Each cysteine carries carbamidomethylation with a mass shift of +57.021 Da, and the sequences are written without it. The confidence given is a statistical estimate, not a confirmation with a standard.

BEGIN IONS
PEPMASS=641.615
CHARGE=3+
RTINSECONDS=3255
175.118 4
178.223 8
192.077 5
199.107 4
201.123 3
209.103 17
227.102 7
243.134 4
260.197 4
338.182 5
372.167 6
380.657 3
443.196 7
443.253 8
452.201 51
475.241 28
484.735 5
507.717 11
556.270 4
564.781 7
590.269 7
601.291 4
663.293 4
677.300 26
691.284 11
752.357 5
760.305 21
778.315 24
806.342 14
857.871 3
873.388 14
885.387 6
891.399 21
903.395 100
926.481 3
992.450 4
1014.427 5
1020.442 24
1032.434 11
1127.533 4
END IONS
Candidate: AHYDGFSLEPESDHYR
Assignment confidence: firm, 99%
Elemental formula: C85H115N23O29
Intensity explained: 89%
Backbone bonds with an ion: 12 of 15
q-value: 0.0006
Protein: Angiopoietin-related protein 6 (ANGPTL6, Q8NI99)
Organism: Homo sapiens
Stretches of unproven order: A1-H2, D4-F6
Ions assigned: 175.118 y1; 338.182 y2; 475.241 y3; 590.269 y4; 677.300 y5; 806.342 y6; 903.395 y7; 452.201 y7^2; 1032.434 y8; 857.871 y14^2; 209.103 b2; 372.167 b3; 691.284 b6; 778.315 b7; 891.399 b8; 1020.442 b9; 885.387 y7-18; 443.196 y7-18^2; 1014.427 y8-18; 507.717 y8-18^2; 760.305 b7-18; 380.657 b7-18^2; 873.388 b8-18; 663.293 a6; 992.450 a9; 199.107 internal EP-28; 201.123 internal SL; 227.102 internal EP; 243.134 internal LE

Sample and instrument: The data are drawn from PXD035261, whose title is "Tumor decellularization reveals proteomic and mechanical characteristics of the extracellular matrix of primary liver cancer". Sample source (organism): Homo sapiens. The digestion used trypsin. Instrument: Orbitrap Fusion Lumos (fragmentation by HCD).